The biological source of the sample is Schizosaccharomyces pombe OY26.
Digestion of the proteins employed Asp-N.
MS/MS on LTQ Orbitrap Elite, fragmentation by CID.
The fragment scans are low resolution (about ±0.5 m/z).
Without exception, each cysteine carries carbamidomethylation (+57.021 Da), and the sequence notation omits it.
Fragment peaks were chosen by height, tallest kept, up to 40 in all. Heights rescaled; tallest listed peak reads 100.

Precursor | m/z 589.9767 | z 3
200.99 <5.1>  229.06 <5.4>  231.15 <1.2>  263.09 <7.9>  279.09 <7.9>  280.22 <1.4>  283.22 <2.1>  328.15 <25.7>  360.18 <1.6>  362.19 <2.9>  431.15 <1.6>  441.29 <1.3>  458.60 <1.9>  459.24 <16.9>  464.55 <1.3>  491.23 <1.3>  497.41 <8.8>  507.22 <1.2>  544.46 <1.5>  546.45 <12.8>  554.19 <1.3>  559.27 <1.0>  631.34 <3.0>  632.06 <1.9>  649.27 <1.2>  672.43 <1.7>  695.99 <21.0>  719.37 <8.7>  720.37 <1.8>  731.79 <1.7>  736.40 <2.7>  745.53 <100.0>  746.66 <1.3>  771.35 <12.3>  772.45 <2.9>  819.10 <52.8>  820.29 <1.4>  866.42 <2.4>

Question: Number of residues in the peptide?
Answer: 16 residues long.

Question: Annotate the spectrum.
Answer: y2 at 279.09; b7 at 771.35; b12 2+ at 631.34; b13 2+ at 695.99; b14 2+ at 745.53; b14 3+ at 497.41; b15 2+ at 819.10; b15 3+ at 546.45; b14-H2O 2+ at 736.40; b7 isotope at 772.45

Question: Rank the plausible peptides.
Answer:
- DDKAELVKSFGAEVFL 0.99

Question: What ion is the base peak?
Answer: m/z 745.53 corresponds to b14 2+, i.e. the first 14 residues (DDKAELVKSFGAEV), charge 2+.

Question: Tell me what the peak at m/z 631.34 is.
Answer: The peak at m/z 631.34 is b12 2+: the first 12 residues (DDKAELVKSFGA), charge 2+.

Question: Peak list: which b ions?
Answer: b7, b12, b13, b14 and b15.